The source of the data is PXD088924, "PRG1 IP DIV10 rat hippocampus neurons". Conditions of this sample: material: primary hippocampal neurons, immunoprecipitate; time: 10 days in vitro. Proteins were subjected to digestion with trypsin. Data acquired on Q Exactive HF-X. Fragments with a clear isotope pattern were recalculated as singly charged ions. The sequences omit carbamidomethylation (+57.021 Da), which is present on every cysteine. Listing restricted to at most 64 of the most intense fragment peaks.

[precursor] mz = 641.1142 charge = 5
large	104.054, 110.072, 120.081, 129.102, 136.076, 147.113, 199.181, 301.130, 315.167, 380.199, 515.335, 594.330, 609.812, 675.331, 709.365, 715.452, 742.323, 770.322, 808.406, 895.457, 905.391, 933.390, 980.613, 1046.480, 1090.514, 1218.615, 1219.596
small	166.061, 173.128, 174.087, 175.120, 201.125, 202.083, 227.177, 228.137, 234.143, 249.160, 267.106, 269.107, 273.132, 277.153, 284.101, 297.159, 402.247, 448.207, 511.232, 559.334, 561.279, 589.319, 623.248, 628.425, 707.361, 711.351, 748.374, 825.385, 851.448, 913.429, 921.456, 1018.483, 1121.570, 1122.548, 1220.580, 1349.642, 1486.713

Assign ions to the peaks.
imm(Y) (136.076) | imm(F) (120.081) | b8+ (933.390) | y10+ (1218.615) | imm(H) (110.072) | b7+ (770.322) | y10++ (609.812) | a8+ (905.391) | LL-CO internal (199.181) | a7+ (742.323) | y5+ (709.365) | b9+ (1046.480) | y7+ (895.457) | y4+ (594.330) | y1-H2O+ (129.102) | y11++ (675.331) | y1+ (147.113) | LNS internal (315.167) | imm(M) (104.054) | SI-CO internal (173.128) | y9+ (1121.570) | YL-CO internal (249.160) | y11+ (1349.642) | NS internal (202.083) | LL internal (227.177) | LN internal (228.137) | IEHM internal (511.232) | SI internal (201.125) | y12+ (1486.713) | y15++ (921.456) | y9++ (561.279) | HM internal (269.107) | b6+ (623.248) | YL internal (277.153) | NS-CO internal (174.087)

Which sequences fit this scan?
{"ANDHQGFYLLNSIIEHMPPESVDQYRK": 0.99}

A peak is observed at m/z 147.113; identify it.
m/z 147.113 is labelled y1+, which refers to the last residue (K), charge 1+.

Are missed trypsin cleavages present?
Yes, 1; the enzyme did not cut after R26.